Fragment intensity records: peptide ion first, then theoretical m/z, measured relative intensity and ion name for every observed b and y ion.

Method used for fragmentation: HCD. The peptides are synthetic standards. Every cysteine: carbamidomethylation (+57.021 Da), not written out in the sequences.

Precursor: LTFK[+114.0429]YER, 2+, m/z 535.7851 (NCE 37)
175.119 35 y1
215.139 19 b2
304.162 13 y2
362.207 8 b3
428.719 17 y5^2
467.225 68 y3
479.243 5 y6^2
709.363 58 y4
856.431 100 y5
957.479 62 y6

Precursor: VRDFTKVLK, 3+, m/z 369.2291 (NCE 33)
147.113 86 y1
256.177 14 b2
260.197 59 y2
359.265 32 y3
368.242 5 y6^2
371.204 100 b3
423.745 27 b7^2
487.360 14 y4
518.272 41 b4
588.408 9 y5
619.320 41 b5
747.415 55 b6

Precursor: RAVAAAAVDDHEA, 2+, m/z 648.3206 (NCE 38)
219.098 1 y2
228.146 1 b2
270.666 1 b6^2
306.185 4 b7^2
327.214 1 b3
355.719 2 b8^2
356.156 12 y3
398.251 2 b4
469.288 5 b5
471.183 5 y4
539.275 22 b11^2
540.325 13 b6
586.210 3 y5
603.797 13 b12^2
611.362 25 b7
710.431 11 b8
825.458 29 b9
940.485 100 b10
1077.544 2 b11

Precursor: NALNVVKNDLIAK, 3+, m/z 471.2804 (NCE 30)
147.113 29 y1
186.087 25 b2
218.150 46 y2
299.171 15 b3
331.234 24 y3
401.245 19 y7^2
413.214 1 b4
444.318 15 y4
450.779 34 y8^2
500.314 23 y9^2
512.283 3 b5
557.335 100 y10^2
559.345 12 y5
613.877 71 y11^2
649.396 42 y12^2
673.388 41 y6
801.483 43 y7
900.551 38 y8
999.620 9 y9
1113.663 2 y10

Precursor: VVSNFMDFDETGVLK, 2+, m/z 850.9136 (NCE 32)
147.113 30 y1
199.144 77 b2
260.197 45 y2
286.176 17 b3
359.265 7 y3
400.219 10 b4
416.287 28 y4
517.334 30 y5
547.287 20 b5
646.377 31 y6
761.404 37 y7
908.472 53 y8
1023.499 97 y9
1154.540 100 y10
1301.608 36 y11
1415.651 18 y12
1502.683 63 y13

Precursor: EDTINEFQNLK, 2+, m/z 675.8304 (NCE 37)
147.113 44 y1
245.077 97 b2
260.197 32 y2
346.124 39 b3
374.240 73 y3
502.298 29 y4
503.272 11 y8^2
573.251 2 b5
649.367 66 y5
778.409 38 y6
892.452 100 y7
1005.536 16 y8
1106.584 3 y9

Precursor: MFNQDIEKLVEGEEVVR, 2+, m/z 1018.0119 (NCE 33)
175.119 55 y1
274.187 4 y2
279.116 15 b2
373.256 7 y3
393.159 18 b3
502.298 18 y4
521.218 3 b4
636.245 37 b5
688.362 60 y6
749.329 4 b6
817.405 64 y7
821.936 6 y14^2
878.371 6 b7
878.957 36 y15^2
916.473 100 y8
952.492 12 y16^2
1029.557 93 y9
1119.550 18 b9
1157.652 66 y10
1286.695 81 y11
1399.779 30 y12
1514.806 19 y13

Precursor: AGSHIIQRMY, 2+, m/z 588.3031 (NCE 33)
129.066 5 b2
182.081 24 y1
353.157 38 b4
432.246 17 b8^2
466.241 23 b5
469.223 11 y3
480.758 29 y7^2
497.766 5 b9^2
524.274 10 y8^2
552.785 7 y9^2
579.325 13 b6
597.281 29 y4
707.383 4 b7
710.365 100 y5
823.449 73 y6
863.485 6 b8
960.508 12 y7
1047.540 3 y8

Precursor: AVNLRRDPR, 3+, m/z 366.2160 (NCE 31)
171.113 5 b2
175.119 15 y1
272.172 100 y2
355.725 8 b6^2
398.240 1 b4
413.238 85 b7^2
461.764 1 b8^2
463.768 1 y7^2
513.302 1 y8^2

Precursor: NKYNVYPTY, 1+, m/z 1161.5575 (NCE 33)
182.081 9 y1
243.145 38 b2
283.129 6 y2
380.182 49 y3
406.208 45 b3
520.251 32 b4
543.245 37 y4
619.320 66 b5
782.383 100 b6

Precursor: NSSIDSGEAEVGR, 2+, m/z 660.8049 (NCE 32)
175.119 4 y1
202.082 43 b2
232.140 10 y2
289.114 9 b3
331.209 10 y3
460.251 6 y4
517.225 2 b5
531.289 19 y5
660.331 19 y6
717.353 27 y7
804.385 51 y8
919.412 100 y9
1032.496 33 y10
1119.528 32 y11
1206.560 2 y12

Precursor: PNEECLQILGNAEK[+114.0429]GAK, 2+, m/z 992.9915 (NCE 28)
212.103 16 b2
218.150 2 y2
275.171 18 y3
341.146 21 b3
470.188 31 b4
517.309 21 y4
630.219 19 b5
646.352 10 y5
717.389 14 y6
743.303 23 b6
831.432 14 y7
871.361 39 b7
887.444 10 y15^2
888.453 95 y8
944.465 5 y16^2
984.445 89 b8
1001.537 100 y9
1097.530 21 b9
1114.621 55 y10
1154.551 5 b10
1242.680 38 y11
1355.764 15 y12
1515.795 19 y13
1644.837 7 y14

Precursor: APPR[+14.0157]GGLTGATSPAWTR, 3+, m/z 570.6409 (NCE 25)
169.097 8 b2
276.167 3 y2
315.672 48 y5^2
332.200 2 b7^2
359.188 15 y6^2
382.724 7 b8^2
409.711 3 y7^2
411.235 22 b9^2
446.754 31 b10^2
462.246 8 y3
497.277 19 b11^2
524.265 3 y10^2
533.283 8 y4
540.793 10 b12^2
624.838 2 b14^2
630.336 100 y5
663.394 9 b7
717.368 41 y6
764.441 9 b8
771.413 39 y15^2
818.416 34 y7
819.939 3 y16^2
821.463 12 b9
889.453 4 y8
892.500 20 b10
946.474 12 y9
993.548 7 b11
1080.580 9 b12

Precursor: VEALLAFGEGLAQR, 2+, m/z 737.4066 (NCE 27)
175.119 4 y1
229.118 22 b2
300.155 49 b3
303.178 4 y2
374.215 10 y3
413.239 28 b4
487.299 3 y4
526.324 11 b5
531.291 3 y10^2
544.320 18 y5
587.833 1 y11^2
597.361 11 b6
623.351 1 y12^2
673.363 9 y6
730.384 60 y7
744.429 6 b7
801.451 1 b8
877.453 82 y8
948.490 100 y9
987.515 2 b10
1061.574 52 y10
1174.658 10 y11
1245.695 13 y12